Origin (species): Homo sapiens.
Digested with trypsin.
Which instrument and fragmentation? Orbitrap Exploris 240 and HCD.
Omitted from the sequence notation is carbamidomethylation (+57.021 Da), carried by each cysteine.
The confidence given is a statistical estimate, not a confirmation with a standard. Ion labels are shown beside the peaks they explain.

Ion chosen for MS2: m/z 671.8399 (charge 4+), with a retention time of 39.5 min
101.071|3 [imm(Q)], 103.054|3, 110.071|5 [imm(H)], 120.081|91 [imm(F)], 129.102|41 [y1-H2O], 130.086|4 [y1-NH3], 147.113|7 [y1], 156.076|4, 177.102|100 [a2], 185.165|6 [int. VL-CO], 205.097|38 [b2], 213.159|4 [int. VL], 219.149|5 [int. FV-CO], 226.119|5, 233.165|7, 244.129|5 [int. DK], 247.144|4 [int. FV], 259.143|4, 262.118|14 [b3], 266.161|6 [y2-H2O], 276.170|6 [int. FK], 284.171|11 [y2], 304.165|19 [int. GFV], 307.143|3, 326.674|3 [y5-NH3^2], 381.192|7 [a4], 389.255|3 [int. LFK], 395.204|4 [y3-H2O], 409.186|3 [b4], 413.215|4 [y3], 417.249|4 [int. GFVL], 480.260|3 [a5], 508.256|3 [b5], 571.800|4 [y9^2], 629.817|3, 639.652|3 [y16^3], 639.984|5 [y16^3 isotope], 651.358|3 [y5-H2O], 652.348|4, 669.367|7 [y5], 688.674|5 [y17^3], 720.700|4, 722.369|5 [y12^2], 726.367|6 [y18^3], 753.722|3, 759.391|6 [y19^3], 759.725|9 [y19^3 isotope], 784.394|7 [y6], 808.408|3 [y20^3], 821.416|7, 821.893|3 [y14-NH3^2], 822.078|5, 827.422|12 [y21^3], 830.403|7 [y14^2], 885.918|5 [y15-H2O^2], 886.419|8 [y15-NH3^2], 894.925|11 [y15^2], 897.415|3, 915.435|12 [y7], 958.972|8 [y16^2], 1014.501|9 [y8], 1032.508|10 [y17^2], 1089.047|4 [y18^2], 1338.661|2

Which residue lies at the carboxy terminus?
That is lysine (K).

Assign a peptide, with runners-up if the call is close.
{"GFGFVLFKESESVDKVMDQKEHK": 0.99}

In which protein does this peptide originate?
Heterogeneous nuclear ribonucleoprotein D0 (HNRNPD, Q14103), residues 139 to 161.

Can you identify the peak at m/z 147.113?
The identity of the m/z 147.113 peak is y1: the last residue (K), charge 1+.

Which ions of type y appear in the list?
y1, y2, y3, y5, y6, y7, y8, y9, y12, y14, y15, y16, y17, y18, y19, y20 and y21.

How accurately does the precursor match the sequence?
The expected m/z is 671.8402, making the error -0.4 ppm.